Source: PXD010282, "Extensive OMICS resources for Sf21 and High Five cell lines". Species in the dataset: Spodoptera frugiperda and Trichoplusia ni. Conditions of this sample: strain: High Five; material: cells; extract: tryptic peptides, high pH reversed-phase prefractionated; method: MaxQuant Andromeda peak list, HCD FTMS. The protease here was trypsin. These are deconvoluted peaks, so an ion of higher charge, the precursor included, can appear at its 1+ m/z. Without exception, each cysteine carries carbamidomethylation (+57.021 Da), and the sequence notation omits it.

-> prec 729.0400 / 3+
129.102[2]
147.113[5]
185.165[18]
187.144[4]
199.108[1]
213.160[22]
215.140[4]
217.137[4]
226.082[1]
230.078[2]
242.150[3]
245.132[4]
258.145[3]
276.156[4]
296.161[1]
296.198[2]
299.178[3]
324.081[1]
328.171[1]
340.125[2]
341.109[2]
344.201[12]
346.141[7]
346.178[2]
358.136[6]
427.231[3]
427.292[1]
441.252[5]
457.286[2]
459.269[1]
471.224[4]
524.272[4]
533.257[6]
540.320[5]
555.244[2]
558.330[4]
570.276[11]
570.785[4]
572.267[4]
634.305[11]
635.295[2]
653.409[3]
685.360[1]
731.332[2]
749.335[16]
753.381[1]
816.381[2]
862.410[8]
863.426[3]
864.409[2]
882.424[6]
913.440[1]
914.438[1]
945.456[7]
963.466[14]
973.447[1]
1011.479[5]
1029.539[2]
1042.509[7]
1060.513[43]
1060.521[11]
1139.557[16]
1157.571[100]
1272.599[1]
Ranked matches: {"VLMLTLQNDPPTLDTGAEEK": "99%"}
Elemental formula: C94H157N23O34S | Precursor mass error: -0.1 ppm | Bond coverage: 14 of 19 | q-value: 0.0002
Explained peaks:
mz,ion
1157.571,y11
1060.513,y10
213.160,b2
185.165,a2
1139.557,y11-H2O
749.335,y7
963.466,y9
344.201,b3
570.276,y11-H2O^2+
634.305,y6
862.410,y8
945.456,y9-H2O
1042.509,y10-H2O
358.136,int. QND
533.257,y5
147.113,y1
540.320,b5-H2O
245.132,int. LM
471.224,int. LQND
276.156,y2
217.137,int. LM-CO
524.272,int. PPTLD
187.144,int. LT-CO
215.140,int. LT
558.330,b5
653.409,b6-H2O
242.150,int. LQ
258.145,y2-H2O
346.178,int. MLT
457.286,b4
129.102,y1-H2O
230.078,int. ND
328.171,int. MLT-H2O
296.161,int. PPT
1272.599,y12
199.108,int. PT